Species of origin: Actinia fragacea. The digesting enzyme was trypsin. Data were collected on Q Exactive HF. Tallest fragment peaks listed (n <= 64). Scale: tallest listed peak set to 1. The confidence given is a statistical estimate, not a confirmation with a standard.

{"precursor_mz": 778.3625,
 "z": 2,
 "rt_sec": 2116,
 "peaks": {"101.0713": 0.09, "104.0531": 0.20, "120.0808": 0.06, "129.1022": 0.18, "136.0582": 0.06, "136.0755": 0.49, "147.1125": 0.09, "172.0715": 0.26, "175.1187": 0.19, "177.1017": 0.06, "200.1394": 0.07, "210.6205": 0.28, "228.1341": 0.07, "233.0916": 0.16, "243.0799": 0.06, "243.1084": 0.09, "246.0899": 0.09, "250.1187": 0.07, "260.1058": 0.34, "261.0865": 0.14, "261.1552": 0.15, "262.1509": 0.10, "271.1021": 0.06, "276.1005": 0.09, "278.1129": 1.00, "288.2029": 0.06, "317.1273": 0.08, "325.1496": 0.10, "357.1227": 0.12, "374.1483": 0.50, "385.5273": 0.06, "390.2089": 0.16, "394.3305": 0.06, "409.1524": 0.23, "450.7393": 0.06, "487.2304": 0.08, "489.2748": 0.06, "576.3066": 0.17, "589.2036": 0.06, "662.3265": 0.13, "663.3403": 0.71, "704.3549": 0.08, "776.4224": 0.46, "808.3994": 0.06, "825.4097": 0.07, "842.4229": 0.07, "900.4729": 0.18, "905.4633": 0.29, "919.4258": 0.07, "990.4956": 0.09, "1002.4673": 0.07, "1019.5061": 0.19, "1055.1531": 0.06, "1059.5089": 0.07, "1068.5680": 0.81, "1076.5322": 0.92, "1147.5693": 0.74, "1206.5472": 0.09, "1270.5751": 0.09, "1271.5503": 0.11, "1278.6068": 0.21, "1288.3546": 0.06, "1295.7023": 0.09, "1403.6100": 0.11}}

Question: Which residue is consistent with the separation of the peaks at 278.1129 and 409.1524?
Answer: Taking the difference yields 131.0395, in agreement with methionine (M), residue mass 131.0405.

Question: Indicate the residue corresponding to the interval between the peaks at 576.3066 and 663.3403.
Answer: Gap 87.0337: serine (S), residue mass 87.0320.

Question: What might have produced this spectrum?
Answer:
#1 YNMAGNEISSVQSR: high, 99%

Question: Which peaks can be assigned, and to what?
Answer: immonium Q = 101.07, immonium M = 104.05, immonium Y = 136.08, int. GN = 172.07, y1 = 175.12, int. VQ-28 = 200.14, int. VQ = 228.13, int. AGN = 243.11, int. NM = 246.09, a2 = 250.12, b2-18 = 260.11, b2-17 = 261.09, y2 = 262.15, b2 = 278.11, int. NMA = 317.13, int. NMAG = 374.15, y3 = 390.21, b3 = 409.15, y4 = 489.27, y5 = 576.31, y6 = 663.34, y7 = 776.42, y8 = 905.46, y9 = 1019.51, y10-17 = 1059.51, y10 = 1076.53, y11 = 1147.57, y12 = 1278.61

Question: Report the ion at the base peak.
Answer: m/z 278.1129 is due to b2, that is, the first 2 residues (YN), charge 1+.

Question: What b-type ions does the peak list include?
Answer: b2 and b3.